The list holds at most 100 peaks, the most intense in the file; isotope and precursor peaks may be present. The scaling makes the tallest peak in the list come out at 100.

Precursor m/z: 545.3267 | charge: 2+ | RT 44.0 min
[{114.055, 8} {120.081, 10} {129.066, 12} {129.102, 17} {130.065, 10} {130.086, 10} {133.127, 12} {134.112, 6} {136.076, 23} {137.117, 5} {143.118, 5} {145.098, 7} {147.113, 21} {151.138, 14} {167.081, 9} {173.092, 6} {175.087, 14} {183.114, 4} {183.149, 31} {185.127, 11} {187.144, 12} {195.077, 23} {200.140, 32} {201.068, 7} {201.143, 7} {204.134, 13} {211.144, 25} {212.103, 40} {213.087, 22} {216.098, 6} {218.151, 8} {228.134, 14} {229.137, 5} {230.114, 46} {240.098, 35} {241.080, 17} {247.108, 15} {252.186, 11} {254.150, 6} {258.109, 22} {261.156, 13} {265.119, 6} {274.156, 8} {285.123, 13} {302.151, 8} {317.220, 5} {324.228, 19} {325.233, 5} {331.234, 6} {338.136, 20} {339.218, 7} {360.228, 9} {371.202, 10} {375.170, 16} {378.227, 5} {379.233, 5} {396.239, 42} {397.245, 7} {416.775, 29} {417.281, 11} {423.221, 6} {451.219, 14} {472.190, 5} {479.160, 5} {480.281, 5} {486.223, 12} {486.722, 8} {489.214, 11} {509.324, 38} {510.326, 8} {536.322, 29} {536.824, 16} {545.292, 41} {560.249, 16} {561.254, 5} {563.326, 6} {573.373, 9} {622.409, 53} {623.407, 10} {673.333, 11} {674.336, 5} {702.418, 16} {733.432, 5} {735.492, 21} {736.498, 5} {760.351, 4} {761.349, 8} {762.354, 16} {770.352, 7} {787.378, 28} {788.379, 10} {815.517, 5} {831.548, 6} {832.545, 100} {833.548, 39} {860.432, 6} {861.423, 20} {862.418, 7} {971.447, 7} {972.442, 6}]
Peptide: QEPLLIGSTK(+4) (secure, 99%)
Modified residues: a SILAC label on K10; Elemental formula: C48H80[2H]4N12O16; Theoretical neutral mass: 1088.6379 Da; Error: +0.8 ppm; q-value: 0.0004; Protein match: Fatty acid synthase (FASN, P49327); Residues: 317-326; Species: Homo sapiens
Fragment assignments: 832.545 y8, 622.409 y6, 230.114 a2, 396.239 y4, 833.548 y8 M+1, 509.324 y5, 240.098 b2-H2O, 416.775 y8++, 536.322 p-H2O++, 258.109 b2, 735.492 y7, 338.136 b3-NH3, 324.228 PLL internal, 241.080 b2-NH3, 536.824 p-H2O++ M+1, 451.219 b4-NH3, 151.138 y1, 133.127 y1-H2O, 252.186 y2, 623.407 y6 M+1, 510.326 y5 M+1, 339.218 y3, 397.245 y4 M+1, 134.112 y1-NH3, 733.432 b7-H2O, 378.227 y4-H2O, 815.517 y8-NH3, 736.498 y7 M+1, 325.233 PLL internal M+1

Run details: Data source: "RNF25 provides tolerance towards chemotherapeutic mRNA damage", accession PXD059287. The biological material was derived from Homo sapiens. Experimental condition: strain: HAP1; material: cells; dose: 5 µM; time: 4 hours; extract: diGly (ubiquitin remnant) peptide enrichment. Enzyme: trypsin. MS/MS on Q Exactive Plus, fragmentation by HCD.